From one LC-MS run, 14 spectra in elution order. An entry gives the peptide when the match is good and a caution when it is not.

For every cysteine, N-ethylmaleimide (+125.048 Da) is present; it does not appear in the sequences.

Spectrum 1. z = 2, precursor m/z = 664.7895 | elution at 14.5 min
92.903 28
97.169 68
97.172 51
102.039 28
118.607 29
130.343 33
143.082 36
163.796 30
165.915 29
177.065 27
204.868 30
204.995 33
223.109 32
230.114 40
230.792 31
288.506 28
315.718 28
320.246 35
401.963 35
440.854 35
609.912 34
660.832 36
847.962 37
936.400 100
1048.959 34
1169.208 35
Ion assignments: 936.400 is y9, 143.082 is b2, 230.114 is b3
Peptide call: AASYNNNSTDGSK (fair)
Measured neutral mass: 1327.564 Da

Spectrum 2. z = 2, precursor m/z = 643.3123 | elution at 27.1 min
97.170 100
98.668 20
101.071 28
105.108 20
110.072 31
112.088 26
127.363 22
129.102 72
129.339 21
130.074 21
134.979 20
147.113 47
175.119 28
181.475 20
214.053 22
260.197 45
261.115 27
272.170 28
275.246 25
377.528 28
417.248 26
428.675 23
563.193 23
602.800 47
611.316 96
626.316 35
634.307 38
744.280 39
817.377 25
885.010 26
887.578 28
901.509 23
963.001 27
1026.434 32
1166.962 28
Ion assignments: -
Peptide call: no reliable match
Measured neutral mass: 1284.610 Da

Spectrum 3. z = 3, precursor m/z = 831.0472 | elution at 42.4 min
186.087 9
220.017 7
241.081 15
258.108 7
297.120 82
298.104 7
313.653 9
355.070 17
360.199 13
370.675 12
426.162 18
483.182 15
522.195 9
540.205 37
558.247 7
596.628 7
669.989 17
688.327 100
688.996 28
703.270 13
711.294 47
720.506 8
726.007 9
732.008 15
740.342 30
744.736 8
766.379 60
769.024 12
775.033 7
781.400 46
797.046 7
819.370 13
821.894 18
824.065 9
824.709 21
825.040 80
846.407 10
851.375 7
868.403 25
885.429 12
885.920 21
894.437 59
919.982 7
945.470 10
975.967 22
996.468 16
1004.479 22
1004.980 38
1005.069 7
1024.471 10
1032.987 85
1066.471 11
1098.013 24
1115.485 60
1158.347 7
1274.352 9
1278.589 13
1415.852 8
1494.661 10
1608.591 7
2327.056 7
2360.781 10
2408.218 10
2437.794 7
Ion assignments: -
Peptide call: no peptide assigned
Measured neutral mass: 2490.120 Da

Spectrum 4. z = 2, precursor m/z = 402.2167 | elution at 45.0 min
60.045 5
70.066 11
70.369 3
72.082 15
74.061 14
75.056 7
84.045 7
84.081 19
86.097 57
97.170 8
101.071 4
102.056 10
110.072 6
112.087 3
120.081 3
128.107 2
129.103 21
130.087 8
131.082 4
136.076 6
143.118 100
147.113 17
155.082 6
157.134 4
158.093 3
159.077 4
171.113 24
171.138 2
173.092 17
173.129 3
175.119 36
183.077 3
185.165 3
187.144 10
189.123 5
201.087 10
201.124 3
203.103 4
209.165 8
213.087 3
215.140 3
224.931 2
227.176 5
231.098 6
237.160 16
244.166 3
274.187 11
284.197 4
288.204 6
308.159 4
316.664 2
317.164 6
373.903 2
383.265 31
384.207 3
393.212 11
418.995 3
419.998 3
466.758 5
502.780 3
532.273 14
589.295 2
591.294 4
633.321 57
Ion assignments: -
Peptide call: no confident match
Measured neutral mass: 802.419 Da

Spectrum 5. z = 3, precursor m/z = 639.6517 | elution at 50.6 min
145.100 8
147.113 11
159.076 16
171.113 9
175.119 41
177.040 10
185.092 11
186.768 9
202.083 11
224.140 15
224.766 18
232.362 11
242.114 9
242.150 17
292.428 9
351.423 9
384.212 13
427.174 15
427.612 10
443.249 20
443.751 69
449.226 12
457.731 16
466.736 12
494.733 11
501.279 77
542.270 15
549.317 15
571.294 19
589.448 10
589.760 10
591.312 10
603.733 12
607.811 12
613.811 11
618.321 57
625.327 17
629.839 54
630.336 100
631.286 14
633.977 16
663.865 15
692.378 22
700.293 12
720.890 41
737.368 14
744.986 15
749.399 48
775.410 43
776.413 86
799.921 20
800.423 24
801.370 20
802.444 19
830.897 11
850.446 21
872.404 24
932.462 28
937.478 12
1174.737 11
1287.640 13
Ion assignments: -
Peptide call: not identified
Measured neutral mass: 1915.933 Da

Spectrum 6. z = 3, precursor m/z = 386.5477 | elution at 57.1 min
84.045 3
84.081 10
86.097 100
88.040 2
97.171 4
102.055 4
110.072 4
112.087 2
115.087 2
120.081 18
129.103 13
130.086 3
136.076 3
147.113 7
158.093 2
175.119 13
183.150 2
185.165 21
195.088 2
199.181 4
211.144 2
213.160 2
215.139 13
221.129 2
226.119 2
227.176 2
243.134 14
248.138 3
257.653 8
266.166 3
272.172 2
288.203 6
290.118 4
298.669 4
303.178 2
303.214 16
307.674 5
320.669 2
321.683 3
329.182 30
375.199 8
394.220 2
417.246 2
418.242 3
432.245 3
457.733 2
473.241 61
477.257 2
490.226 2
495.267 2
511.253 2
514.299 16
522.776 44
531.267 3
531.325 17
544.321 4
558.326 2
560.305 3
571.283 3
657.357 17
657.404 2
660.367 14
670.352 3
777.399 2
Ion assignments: 175.119 is y1, 375.199 is y3, 490.226 is y4, 473.241 is y8 2+, 522.776 is y9 2+, 213.160 is b2, 158.093 is y1-NH3, 185.165 is a2, 215.139 is int(LE-CO), 243.134 is int(LE), 84.045 is Imm-E-H2O, 86.097 is Imm-L/I, 88.040 is Imm-D, 102.055 is Imm-E, 112.087 is Imm-R-NH3
Peptide call: LVGRLEDAER (fair)
Measured neutral mass: 1156.621 Da

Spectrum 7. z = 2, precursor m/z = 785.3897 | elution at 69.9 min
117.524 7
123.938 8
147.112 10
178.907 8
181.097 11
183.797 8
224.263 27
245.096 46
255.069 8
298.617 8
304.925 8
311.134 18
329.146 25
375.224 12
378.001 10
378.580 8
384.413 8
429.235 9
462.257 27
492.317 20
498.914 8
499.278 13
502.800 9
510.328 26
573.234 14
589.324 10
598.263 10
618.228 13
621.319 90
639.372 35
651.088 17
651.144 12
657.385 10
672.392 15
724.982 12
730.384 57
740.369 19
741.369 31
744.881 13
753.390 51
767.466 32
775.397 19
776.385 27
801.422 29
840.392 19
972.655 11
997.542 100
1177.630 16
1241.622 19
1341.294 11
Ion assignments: 730.384 is y7, 801.422 is y8, 997.542 is y10, 499.278 is y10 2+, 1241.622 is y12, 621.319 is y12 2+, 329.146 is b4, 573.234 is b6, 840.392 is b9, 1177.630 is y12-CH4SO, 589.324 is y12-CH4SO 2+, 311.134 is b4-H2O, 753.390 is precursor-CH4SO 2+, 776.385 is precursor-H2O 2+
Peptide call: SPGSPM[+15.9949]PVAPGVTNSR (fair)
Measured neutral mass: 1568.765 Da

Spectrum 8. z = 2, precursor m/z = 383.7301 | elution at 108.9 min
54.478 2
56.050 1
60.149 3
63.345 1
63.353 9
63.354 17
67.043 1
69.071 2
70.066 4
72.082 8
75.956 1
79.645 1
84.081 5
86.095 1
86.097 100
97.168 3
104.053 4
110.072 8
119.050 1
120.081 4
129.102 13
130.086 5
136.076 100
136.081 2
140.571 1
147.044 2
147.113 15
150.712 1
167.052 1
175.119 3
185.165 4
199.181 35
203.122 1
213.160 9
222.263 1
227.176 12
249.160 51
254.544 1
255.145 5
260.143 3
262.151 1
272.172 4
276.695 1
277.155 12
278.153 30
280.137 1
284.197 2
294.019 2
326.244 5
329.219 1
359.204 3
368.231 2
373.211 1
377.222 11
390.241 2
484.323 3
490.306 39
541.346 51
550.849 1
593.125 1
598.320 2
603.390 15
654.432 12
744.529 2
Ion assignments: -
Peptide call: none found
Measured neutral mass: 765.446 Da

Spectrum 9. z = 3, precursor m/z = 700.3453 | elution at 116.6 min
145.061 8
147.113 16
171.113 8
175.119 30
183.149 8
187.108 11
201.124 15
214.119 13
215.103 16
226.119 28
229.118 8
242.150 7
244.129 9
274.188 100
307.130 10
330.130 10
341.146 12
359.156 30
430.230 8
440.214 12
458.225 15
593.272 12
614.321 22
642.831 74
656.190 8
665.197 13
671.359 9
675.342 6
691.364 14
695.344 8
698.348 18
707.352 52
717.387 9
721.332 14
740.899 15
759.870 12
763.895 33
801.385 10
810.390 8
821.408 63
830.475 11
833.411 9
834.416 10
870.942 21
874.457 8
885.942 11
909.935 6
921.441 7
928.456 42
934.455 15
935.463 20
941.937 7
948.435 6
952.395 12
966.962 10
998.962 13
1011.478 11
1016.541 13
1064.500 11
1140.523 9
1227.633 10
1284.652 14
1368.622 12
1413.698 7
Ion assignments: -
Peptide call: unknown
Measured neutral mass: 2098.014 Da

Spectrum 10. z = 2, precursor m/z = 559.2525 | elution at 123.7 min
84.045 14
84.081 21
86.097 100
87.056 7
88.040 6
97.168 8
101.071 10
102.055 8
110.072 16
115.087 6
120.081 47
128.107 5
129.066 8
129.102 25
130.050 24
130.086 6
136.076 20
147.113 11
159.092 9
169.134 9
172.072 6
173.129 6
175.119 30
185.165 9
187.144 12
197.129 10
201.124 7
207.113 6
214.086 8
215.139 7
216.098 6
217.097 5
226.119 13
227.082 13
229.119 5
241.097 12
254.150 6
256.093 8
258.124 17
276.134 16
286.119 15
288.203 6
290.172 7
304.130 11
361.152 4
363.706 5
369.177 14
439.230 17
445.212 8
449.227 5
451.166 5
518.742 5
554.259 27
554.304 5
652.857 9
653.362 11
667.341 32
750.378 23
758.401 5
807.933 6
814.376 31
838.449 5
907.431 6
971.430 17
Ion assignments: -
Peptide call: none found
Measured neutral mass: 1116.490 Da

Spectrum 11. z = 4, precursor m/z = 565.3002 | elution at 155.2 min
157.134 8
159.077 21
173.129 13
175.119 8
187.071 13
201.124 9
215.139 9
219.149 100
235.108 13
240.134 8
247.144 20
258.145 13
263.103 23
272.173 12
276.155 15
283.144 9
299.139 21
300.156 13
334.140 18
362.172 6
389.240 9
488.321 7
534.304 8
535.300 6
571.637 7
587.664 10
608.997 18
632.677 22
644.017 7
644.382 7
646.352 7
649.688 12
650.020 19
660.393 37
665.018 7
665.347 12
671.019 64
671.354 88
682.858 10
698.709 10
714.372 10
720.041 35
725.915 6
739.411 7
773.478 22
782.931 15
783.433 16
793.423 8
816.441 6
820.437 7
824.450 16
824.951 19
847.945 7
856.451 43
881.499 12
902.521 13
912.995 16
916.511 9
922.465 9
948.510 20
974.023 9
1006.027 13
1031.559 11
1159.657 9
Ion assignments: -
Peptide call: no confident match
Measured neutral mass: 2257.172 Da

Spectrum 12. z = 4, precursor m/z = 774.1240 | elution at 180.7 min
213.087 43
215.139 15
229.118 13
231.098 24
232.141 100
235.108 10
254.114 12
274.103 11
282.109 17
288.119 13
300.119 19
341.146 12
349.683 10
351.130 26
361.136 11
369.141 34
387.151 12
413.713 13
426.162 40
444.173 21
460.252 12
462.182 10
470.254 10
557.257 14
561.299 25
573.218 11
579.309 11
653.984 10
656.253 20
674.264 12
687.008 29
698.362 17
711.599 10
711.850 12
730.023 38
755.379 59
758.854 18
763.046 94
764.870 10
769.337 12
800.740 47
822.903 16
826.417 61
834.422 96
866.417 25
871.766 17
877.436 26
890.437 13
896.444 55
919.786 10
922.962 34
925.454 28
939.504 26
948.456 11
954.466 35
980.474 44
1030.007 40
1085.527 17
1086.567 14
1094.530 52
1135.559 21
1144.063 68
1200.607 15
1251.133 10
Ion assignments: -
Peptide call: no peptide assigned
Measured neutral mass: 3092.467 Da
Several fragments fit a peptide of similar m/z: ETSSGETIVEVDLSKEDDAFLAGHTIDGR (4+), giving 231.098 is b2, 232.141 is y2, 460.252 is y4, 462.182 is b5, 561.299 is y5, 698.362 is y6, 755.379 is y7, 826.417 is y8, 939.504 is y9, 1086.567 is y10

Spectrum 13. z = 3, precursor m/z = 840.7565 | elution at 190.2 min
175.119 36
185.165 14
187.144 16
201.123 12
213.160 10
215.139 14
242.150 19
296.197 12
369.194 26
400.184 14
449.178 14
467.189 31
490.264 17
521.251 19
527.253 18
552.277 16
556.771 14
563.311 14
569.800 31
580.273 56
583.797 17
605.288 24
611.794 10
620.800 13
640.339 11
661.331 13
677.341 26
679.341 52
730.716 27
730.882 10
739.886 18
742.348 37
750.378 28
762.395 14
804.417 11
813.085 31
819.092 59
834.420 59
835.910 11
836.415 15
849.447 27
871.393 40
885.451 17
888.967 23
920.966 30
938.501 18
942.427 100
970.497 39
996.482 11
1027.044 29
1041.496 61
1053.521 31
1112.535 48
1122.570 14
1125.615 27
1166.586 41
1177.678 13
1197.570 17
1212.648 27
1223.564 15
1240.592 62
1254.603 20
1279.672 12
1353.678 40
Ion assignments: -
Peptide call: none found
Measured neutral mass: 2519.248 Da

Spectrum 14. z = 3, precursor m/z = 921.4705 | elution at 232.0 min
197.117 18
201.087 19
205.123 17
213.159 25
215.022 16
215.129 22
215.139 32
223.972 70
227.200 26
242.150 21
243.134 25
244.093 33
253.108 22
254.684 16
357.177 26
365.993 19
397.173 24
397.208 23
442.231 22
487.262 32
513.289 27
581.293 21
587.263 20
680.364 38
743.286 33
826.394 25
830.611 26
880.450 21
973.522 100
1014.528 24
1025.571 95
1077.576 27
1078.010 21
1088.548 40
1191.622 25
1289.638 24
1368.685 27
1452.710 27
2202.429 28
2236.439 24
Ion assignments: -
Peptide call: no reliable match
Measured neutral mass: 2761.390 Da

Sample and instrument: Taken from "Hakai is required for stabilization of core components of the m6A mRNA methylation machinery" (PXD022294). The sample under study is from Drosophila melanogaster. Protease used: trypsin. Which instrument and fragmentation? Q Exactive Plus and HCD.